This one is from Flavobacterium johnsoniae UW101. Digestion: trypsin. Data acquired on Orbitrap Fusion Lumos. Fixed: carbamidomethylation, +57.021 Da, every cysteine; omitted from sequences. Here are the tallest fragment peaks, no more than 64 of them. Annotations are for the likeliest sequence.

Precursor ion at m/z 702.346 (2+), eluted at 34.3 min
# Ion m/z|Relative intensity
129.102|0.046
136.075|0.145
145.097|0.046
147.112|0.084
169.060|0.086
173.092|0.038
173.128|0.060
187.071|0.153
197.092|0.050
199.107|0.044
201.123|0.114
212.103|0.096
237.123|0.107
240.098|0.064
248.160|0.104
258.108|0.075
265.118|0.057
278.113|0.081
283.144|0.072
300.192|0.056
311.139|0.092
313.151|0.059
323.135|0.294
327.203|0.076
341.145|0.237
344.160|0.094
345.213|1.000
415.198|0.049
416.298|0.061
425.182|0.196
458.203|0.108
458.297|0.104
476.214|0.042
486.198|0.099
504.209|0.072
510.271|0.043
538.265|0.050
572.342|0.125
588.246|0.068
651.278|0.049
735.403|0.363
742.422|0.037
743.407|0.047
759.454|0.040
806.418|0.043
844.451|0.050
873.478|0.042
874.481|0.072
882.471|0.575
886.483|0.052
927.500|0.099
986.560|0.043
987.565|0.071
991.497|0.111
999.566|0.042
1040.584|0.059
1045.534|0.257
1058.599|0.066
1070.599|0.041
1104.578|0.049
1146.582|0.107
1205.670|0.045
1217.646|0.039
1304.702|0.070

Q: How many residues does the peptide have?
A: The peptide has 12 residues.

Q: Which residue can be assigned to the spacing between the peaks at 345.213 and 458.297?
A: Gap: 113.084 | Match: leucine or isoleucine (L/I) | Residue mass: 113.084

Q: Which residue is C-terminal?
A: K (lysine).

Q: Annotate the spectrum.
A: y1 = 147.112, y2 = 248.160, y3 = 345.213, y4 = 458.297, y5 = 572.342, y6 = 735.403, y7 = 882.471, y8 = 1045.534, y9 = 1146.582, b2 = 187.071, b3 = 258.108, y1-H2O = 129.102, y3-H2O = 327.203, b2-H2O = 169.060, b3-H2O = 240.098, b4-H2O = 341.145, b5-H2O = 504.209, b6-H2O = 651.278, internal-AT-CO = 145.097, internal-AT = 173.092, internal-PT = 199.107, internal-TY-CO = 237.123, internal-TY = 265.118, internal-YN = 278.113, internal-YF-CO = 283.144, internal-YF = 311.139, internal-FYN = 425.182, internal-FYNI = 538.265, internal-YFYN = 588.246, imm(Y) = 136.075

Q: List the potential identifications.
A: EGATYFYNIPTK
Posterior probability: 99%

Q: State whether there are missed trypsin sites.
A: No missed cleavages.

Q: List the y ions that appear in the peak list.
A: y1, y2, y3, y4, y5, y6, y7, y8 and y9.

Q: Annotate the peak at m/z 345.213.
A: That's y3 at m/z 345.213, in other words the last 3 residues (PTK), charge 1+.

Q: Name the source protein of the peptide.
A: 3-hydroxyacyl-CoA dehydrogenase, NAD-binding (Fjoh_4753, A5FAL7), residues 443 to 454.